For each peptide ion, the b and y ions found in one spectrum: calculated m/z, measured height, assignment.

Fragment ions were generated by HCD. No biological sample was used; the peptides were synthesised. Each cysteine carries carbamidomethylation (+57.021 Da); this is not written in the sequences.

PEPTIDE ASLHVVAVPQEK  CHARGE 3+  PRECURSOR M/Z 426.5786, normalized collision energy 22
501.267 | 999 <y4>
678.393 | 679 <b7>
251.137 | 340 <y4²⁺>
603.846 | 210 <y11²⁺>
560.330 | 120 <y10²⁺>
607.356 | 120 <b6>
671.372 | 110 <y6>
339.700 | 80 <b7²⁺>
508.288 | 70 <b5>
777.462 | 70 <b8>
600.335 | 60 <y5>
304.182 | 40 <b6²⁺>
503.788 | 40 <y9²⁺>
770.441 | 40 <y7>
159.076 | 30 <b2>
276.155 | 30 <y2>
300.671 | 30 <y5²⁺>
409.219 | 30 <b4>
869.509 | 30 <y8>
389.235 | 20 <b8²⁺>
404.214 | 20 <y3>

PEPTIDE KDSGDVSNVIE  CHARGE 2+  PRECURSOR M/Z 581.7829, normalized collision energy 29
902.421 | 999 <b9>
803.353 | 639 <b8>
261.145 | 619 <y2>
148.060 | 480 <y1>
451.714 | 190 <b9²⁺>
1015.505 | 140 <b10>
602.278 | 130 <b6>
402.180 | 80 <b8²⁺>
503.210 | 80 <b5>
689.310 | 50 <b7>
244.129 | 40 <b2>
301.643 | 20 <b6²⁺>
331.161 | 20 <b3>
345.159 | 20 <b7²⁺>

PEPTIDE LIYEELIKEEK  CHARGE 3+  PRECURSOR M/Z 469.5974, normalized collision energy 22
590.808 | 999 <y9²⁺>
227.175 | 150 <b2>
647.350 | 130 <y10²⁺>
276.155 | 30 <y2>
509.277 | 30 <y8²⁺>
444.755 | 20 <y7²⁺>
533.293 | 10 <y4>
888.504 | 10 <y7>

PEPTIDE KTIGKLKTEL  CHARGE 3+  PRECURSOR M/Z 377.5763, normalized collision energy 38
132.102 | 999 <y1>
490.287 | 545 <y4>
343.234 | 272 <b3>
400.255 | 272 <b4>
230.150 | 227 <b2>
528.350 | 227 <b5>
603.371 | 182 <y5>
788.488 | 182 <y7>
362.192 | 91 <y3>
641.434 | 91 <b6>
394.747 | 45 <y7²⁺>

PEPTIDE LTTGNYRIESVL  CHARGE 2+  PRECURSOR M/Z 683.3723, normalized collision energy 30
1151.605 | 999 <y10>
215.139 | 709 <b2>
1050.558 | 589 <y9>
132.102 | 470 <y1>
1135.574 | 440 <b10>
231.170 | 270 <y2>
1048.542 | 230 <b9>
1252.653 | 200 <y11>
993.536 | 190 <y8>
879.493 | 150 <y7>
806.416 | 140 <b7>
1234.643 | 140 <b11>
716.430 | 130 <y6>
568.291 | 100 <b10²⁺>
919.500 | 100 <b8>
316.187 | 80 <b3>
626.830 | 50 <y11²⁺>
617.825 | 40 <b11²⁺>
403.711 | 30 <b7²⁺>
524.775 | 30 <b9²⁺>

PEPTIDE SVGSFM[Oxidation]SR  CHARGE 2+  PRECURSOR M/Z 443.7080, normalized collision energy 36
175.119 | 999 <y1>
700.308 | 589 <y6>
187.108 | 359 <b2>
262.151 | 128 <y2>
409.186 | 102 <y3>
244.129 | 77 <b3>
556.255 | 77 <y4>
643.287 | 51 <y5>

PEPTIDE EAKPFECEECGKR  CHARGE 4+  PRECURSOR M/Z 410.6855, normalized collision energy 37
520.266 | 999 <y4>
649.309 | 859 <y5>
175.119 | 829 <y1>
360.235 | 759 <y3>
778.351 | 390 <y6>
260.637 | 240 <y4²⁺>
469.695 | 180 <y7²⁺>
303.214 | 130 <y2>
938.382 | 110 <y7>
389.679 | 60 <y6²⁺>
1067.424 | 60 <y8>
1214.493 | 50 <y9>
325.158 | 40 <y5²⁺>
329.182 | 40 <b3>
180.621 | 30 <y3²⁺>
534.216 | 30 <y8²⁺>
607.750 | 30 <y9²⁺>
656.276 | 10 <y10²⁺>

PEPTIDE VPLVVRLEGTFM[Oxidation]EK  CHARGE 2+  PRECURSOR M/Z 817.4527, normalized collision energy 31
767.919 | 999 <y13²⁺>
906.577 | 430 <b8>
147.113 | 400 <y1>
310.213 | 360 <b3>
276.155 | 310 <y2>
1211.715 | 290 <b11>
197.128 | 270 <b2>
728.328 | 190 <y6>
423.191 | 180 <y3>
570.259 | 170 <y4>
1225.625 | 160 <y10>
409.281 | 140 <b4>
963.599 | 120 <b9>
1358.750 | 120 <b12>
606.361 | 110 <b11²⁺>
662.850 | 110 <y11²⁺>
1126.556 | 110 <y9>
664.450 | 70 <b6>
679.879 | 60 <b12²⁺>
1324.693 | 60 <y11>
1487.793 | 60 <b13>
671.307 | 50 <y5>
857.371 | 50 <y7>
970.455 | 50 <y8>
719.392 | 40 <y12²⁺>

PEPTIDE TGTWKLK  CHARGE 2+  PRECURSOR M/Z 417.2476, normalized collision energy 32
574.371 | 999 <y4>
159.076 | 969 <b2>
732.440 | 829 <y6>
675.419 | 789 <y5>
388.292 | 669 <y3>
147.113 | 619 <y1>
260.197 | 519 <y2>
338.213 | 280 <y5²⁺>
366.724 | 260 <y6²⁺>
687.382 | 140 <b6>
287.689 | 100 <y4²⁺>